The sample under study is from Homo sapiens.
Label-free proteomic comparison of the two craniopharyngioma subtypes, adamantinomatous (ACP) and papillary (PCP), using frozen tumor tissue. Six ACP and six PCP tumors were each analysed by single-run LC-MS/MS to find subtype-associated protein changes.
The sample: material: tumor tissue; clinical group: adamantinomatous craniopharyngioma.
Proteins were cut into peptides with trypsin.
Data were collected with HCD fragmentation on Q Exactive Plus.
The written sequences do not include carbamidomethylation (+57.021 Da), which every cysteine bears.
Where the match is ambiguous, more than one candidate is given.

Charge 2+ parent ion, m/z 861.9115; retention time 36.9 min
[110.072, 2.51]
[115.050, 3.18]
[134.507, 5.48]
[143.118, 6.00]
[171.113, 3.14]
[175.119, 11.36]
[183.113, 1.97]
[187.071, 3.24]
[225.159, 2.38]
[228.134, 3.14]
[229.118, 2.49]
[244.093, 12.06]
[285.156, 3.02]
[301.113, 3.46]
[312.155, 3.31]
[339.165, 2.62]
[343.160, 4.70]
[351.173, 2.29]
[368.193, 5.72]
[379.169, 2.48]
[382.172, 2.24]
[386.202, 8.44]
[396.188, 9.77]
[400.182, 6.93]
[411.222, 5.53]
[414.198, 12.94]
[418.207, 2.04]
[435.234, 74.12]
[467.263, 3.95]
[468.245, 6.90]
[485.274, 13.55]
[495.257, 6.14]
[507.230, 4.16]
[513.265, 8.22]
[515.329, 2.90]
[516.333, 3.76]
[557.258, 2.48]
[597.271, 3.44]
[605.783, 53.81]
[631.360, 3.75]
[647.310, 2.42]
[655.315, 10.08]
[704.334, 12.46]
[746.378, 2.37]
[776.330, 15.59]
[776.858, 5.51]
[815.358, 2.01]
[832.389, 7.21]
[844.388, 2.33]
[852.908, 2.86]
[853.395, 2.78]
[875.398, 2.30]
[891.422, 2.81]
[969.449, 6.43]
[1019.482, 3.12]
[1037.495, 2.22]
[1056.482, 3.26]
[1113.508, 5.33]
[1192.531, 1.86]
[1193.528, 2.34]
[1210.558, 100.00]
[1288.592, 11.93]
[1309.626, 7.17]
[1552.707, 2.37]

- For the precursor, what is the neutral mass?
  The m/z less the proton mass (1.00728), all multiplied by 2, is 1721.808 Da.

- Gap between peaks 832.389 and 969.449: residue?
  It works out to 137.060, which fits histidine (H) (residue mass 137.059).

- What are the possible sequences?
    GLGGEVPGSHQGPDPYR 0.99

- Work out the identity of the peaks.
  175.119 -> y1 | 435.234 -> y3 | 647.310 -> y5 | 704.334 -> y6 | 832.389 -> y7 | 969.449 -> y8 | 1056.482 -> y9 | 1113.508 -> y10 | 557.258 -> y10++ | 1210.558 -> y11 | 605.783 -> y11++ | 1309.626 -> y12 | 655.315 -> y12++ | 1552.707 -> y15 | 776.858 -> y15++ | 171.113 -> b2 | 228.134 -> b3 | 285.156 -> b4 | 414.198 -> b5 | 513.265 -> b6 | 891.422 -> b10 | 1019.482 -> b11 | 1288.592 -> b14 | 418.207 -> y3-NH3 | 815.358 -> y7-NH3 | 1193.528 -> y11-NH3 | 597.271 -> y11-NH3++ | 396.188 -> b5-H2O | 495.257 -> b6-H2O | 143.118 -> a2 | 386.202 -> a5 | 485.274 -> a6 | 852.908 -> precursor-H2O++ | 853.395 -> precursor-NH3++ | 115.050 -> GG internal | 187.071 -> GE internal | 229.118 -> EV internal | 244.093 -> GGE internal | 343.160 -> GGEV internal | 379.169 -> PGSH internal | 507.230 -> PGSHQ internal | 110.072 -> H immonium